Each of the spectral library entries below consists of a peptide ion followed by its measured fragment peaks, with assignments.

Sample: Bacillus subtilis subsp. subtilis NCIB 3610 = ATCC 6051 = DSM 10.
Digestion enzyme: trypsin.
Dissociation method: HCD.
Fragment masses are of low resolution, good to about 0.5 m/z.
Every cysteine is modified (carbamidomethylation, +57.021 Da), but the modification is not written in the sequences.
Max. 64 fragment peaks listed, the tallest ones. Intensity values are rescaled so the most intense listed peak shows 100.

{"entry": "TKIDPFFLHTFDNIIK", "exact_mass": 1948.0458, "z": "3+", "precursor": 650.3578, "peak_list": [[212.15, 14, "b2-H2O"], [213.15, 7], [217.14, 13], [229.17, 5], [230.19, 48, "b2"], [231.08, 5], [242.10, 5, "y2-H2O"], [245.11, 15], [260.19, 21, "y2"], [270.19, 10], [325.25, 11, "b3-H2O"], [343.16, 20, "b3"], [357.12, 5], [360.16, 8], [373.22, 5, "y3"], [385.20, 5], [392.15, 15], [458.19, 17, "b4"], [485.26, 7], [487.26, 16, "y4"], [494.46, 13, "y8 2+"], [505.15, 6], [507.05, 8], [550.37, 10, "b9 2+"], [551.32, 6], [560.26, 8], [592.09, 5], [602.40, 9, "y5"], [610.68, 5], [614.24, 5], [615.20, 7], [616.78, 17, "y15 3+"], [620.13, 12], [624.37, 8, "y10 2+"], [632.28, 8], [642.19, 6], [644.57, 14, "parent-H2O 3+"], [674.66, 7], [698.13, 10, "y11 2+"], [728.22, 7], [731.93, 5, "b12 2+"], [737.33, 12, "y12-H2O 2+"], [738.27, 9], [746.57, 100, "y12 2+"], [749.32, 13, "y6"], [789.00, 17, "b13 2+"], [794.87, 5], [795.51, 5], [804.10, 29, "y13 2+"], [831.60, 7], [841.30, 5], [845.79, 8], [849.28, 5, "b7"], [850.34, 25, "y7"], [851.55, 15], [860.78, 44, "y14 2+"], [962.39, 6, "b8"], [969.58, 5], [987.39, 24, "y8"], [988.46, 14, "y8 13C"], [1100.61, 13, "y9"], [1101.54, 7, "y9 13C"], [1119.51, 7], [1120.53, 5]]}
P(correct): 99%

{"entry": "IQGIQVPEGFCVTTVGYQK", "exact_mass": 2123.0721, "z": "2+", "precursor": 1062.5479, "peak_list": [[225.15, 8, "b2-NH3"], [228.27, 12], [239.19, 8], [242.11, 43, "b2"], [243.23, 8], [254.19, 7], [258.15, 11], [275.14, 9, "y2"], [278.21, 10], [282.11, 10, "b3-NH3"], [284.18, 7], [296.17, 10], [299.15, 100, "b3"], [310.25, 8], [341.17, 14], [342.06, 13], [353.14, 13], [382.19, 7], [384.21, 22, "a4"], [398.12, 26], [409.01, 11], [410.09, 28], [412.22, 15, "b4"], [413.22, 6, "b4 13C"], [427.16, 14], [431.20, 7], [452.20, 7], [453.17, 6], [466.35, 8], [481.19, 9], [495.29, 34, "y4"], [498.15, 9], [508.13, 9], [509.13, 27], [510.19, 8], [511.27, 10], [512.24, 9], [526.29, 21], [540.18, 15, "b5"], [543.40, 6], [562.17, 8], [590.16, 8], [591.22, 11], [594.22, 23, "y5"], [595.38, 7, "y5 13C"], [611.22, 16, "a6"], [619.18, 16], [621.26, 8, "b6-H2O"], [639.30, 19, "b6"], [690.16, 11], [695.30, 15, "y6"], [699.32, 9], [727.28, 12], [743.53, 14, "y13 2+"], [747.11, 7], [791.08, 10], [796.30, 20, "y7"], [874.20, 9], [892.28, 6], [895.34, 7, "y8"], [973.40, 13], [991.40, 13], [1021.40, 7], [1055.47, 9, "y9"]]}
P(correct): 99%

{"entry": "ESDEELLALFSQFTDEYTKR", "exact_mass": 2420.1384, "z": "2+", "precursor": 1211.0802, "peak_list": [[243.12, 31], [244.13, 33], [245.08, 45], [249.16, 30], [272.19, 79], [299.32, 39], [356.07, 40], [374.06, 35], [392.22, 28], [407.11, 52], [409.17, 39], [410.16, 28], [425.33, 40], [427.13, 35], [443.14, 35, "b4-H2O"], [445.18, 31], [461.11, 68, "b4"], [504.28, 44], [520.17, 53], [523.12, 28], [542.05, 45], [556.16, 65], [558.27, 30], [568.07, 45], [572.21, 72], [574.22, 59], [575.22, 58], [590.03, 57, "b5"], [591.17, 43], [596.23, 32], [633.39, 48], [655.19, 31], [658.11, 41], [685.11, 58], [687.21, 39], [688.16, 46], [696.32, 71, "y5"], [697.35, 32, "y5 13C"], [703.30, 100, "b6"], [704.25, 52, "b6 13C"], [709.34, 53], [759.25, 35], [773.79, 44], [775.22, 66], [776.25, 32], [798.25, 34], [801.21, 47], [803.39, 32, "y13 2+"], [816.24, 73, "b7"], [817.17, 29, "b7 13C"], [818.38, 57], [860.34, 46], [872.44, 34], [887.38, 84, "b8"], [888.32, 68], [889.43, 46], [912.33, 34, "y7"], [913.32, 43], [1000.30, 32, "b9"], [1001.40, 34], [1059.44, 52, "y8"], [1060.52, 31, "y8 13C"], [1187.65, 39, "y9"], [1188.49, 40]]}
P(correct): 99%

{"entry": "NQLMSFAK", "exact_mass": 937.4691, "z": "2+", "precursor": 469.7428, "peak_list": [[201.11, 16, "y2-NH3"], [209.04, 14], [215.14, 10, "a2"], [217.14, 7], [218.20, 25, "y2"], [219.12, 8], [221.21, 7], [226.12, 31, "b2-NH3"], [227.23, 6], [234.08, 6], [235.09, 11], [243.16, 40, "b2"], [244.14, 6], [245.14, 8], [252.12, 5], [270.22, 6], [277.12, 5], [280.10, 15], [293.07, 8], [294.12, 10], [300.20, 6], [305.14, 6], [306.14, 6], [311.12, 6], [314.13, 6], [321.12, 5], [322.13, 12], [339.12, 11, "b3-NH3"], [340.07, 6], [341.17, 6], [348.00, 12], [356.16, 14, "b3"], [357.31, 8], [365.17, 19, "y3"], [366.13, 10], [403.88, 12], [423.14, 9], [425.14, 7], [429.99, 5], [434.25, 5, "y4-H2O"], [435.32, 7], [437.18, 6], [438.21, 6], [439.19, 6], [442.18, 8], [444.26, 8], [452.40, 100, "y4"], [461.09, 8], [508.25, 7], [521.12, 5], [525.14, 12], [526.19, 11], [583.10, 69, "y5"], [584.15, 17, "y5 13C"], [637.23, 6], [638.32, 8], [639.26, 11], [658.22, 10], [696.28, 66, "y6"], [697.31, 20, "y6 13C"], [737.24, 9], [738.31, 31], [807.33, 7, "y7-NH3"], [834.41, 7]]}
P(correct): 99%

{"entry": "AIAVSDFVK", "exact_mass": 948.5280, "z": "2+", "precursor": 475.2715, "peak_list": [[201.02, 6], [211.02, 3], [213.15, 11], [215.14, 5], [218.13, 4], [225.18, 5], [228.19, 4], [229.15, 5], [233.19, 10], [234.21, 9], [235.11, 4], [246.17, 9, "y2"], [249.14, 4], [256.14, 15, "b3"], [261.06, 8], [262.10, 9], [293.10, 5], [302.13, 3], [303.11, 4], [305.12, 4], [314.11, 3], [327.13, 3, "a4"], [328.15, 4], [331.22, 4], [332.16, 7], [333.26, 4], [343.14, 4], [347.65, 5], [350.15, 8], [361.33, 6], [362.15, 4], [373.02, 6], [374.05, 3], [376.24, 5], [388.26, 4], [393.20, 12, "y3"], [398.03, 4], [404.09, 5], [421.15, 10], [433.23, 4], [445.20, 8], [446.23, 7], [449.11, 8], [450.21, 6], [457.13, 7], [458.17, 6], [492.22, 6], [502.26, 4], [508.28, 5, "y4"], [520.12, 15], [559.25, 5], [595.20, 31, "y5"], [596.30, 7, "y5 13C"], [619.13, 4], [650.30, 5], [694.28, 24, "y6"], [695.24, 5, "y6 13C"], [722.25, 7], [765.32, 100, "y7"], [766.32, 34, "y7 13C"], [779.32, 12], [780.39, 4], [789.31, 4], [866.20, 4]]}
P(correct): 99%